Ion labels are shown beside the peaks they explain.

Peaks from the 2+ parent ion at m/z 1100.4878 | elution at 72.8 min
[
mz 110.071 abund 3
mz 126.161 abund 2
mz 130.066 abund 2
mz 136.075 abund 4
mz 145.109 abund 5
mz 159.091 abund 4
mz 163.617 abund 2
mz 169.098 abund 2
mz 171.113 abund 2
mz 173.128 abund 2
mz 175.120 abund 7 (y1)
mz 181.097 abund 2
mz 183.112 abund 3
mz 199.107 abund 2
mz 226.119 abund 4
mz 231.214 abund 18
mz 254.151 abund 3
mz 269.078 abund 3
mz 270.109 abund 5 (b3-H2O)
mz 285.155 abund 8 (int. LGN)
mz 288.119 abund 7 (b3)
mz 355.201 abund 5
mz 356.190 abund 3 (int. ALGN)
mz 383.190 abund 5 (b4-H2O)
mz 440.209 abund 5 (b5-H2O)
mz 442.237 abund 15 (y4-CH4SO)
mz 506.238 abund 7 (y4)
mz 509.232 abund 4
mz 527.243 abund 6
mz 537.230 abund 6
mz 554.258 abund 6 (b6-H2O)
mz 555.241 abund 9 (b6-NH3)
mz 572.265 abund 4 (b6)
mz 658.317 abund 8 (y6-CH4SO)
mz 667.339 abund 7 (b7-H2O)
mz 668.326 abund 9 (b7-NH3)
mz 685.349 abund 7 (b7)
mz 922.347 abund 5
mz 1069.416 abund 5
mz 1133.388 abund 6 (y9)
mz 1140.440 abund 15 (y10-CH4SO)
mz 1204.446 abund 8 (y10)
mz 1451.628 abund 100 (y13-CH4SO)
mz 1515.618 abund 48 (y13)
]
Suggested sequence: ESALGNIPTIAFC(mmts)DTDSPM(ox)R (90%)
Modifications: methylthio (MMTS) blocking on C13 and oxidation on M19; Calculated monoisotopic mass: 2198.9646 Da; Mass error: -1.6 ppm; Bonds covered: 7 of 19; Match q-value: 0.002; Precursor neutral mass: 2198.961 Da; Stretches of unproven order: E1-A3, L4-N6, P8-I10, F12-D16, S17-M19

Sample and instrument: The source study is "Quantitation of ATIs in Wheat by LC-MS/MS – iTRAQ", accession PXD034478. Species listed for the study: Triticum aestivum and Triticum turgidum subsp. durum. Flour extracted with 50% 1-propanol/Tris/DTT (total extractable protein), acetone precipitation, trypsin digestion, iTRAQ 4-plex labelling, high-pH RP fractionation into 12 fractions, nanoLC on PepMap C18 with Q Exactive HF DDA. Recorded for this sample: material: wholemeal flour (grain); extract: total extractable protein (50% 1-propanol, Tris-HCl, DTT), tryptic peptides; itraq mix: control cultivar (114, 116) and ATI-silenced line (115, 117). Proteins were subjected to digestion with trypsin. Spectrometer: Q Exactive HF.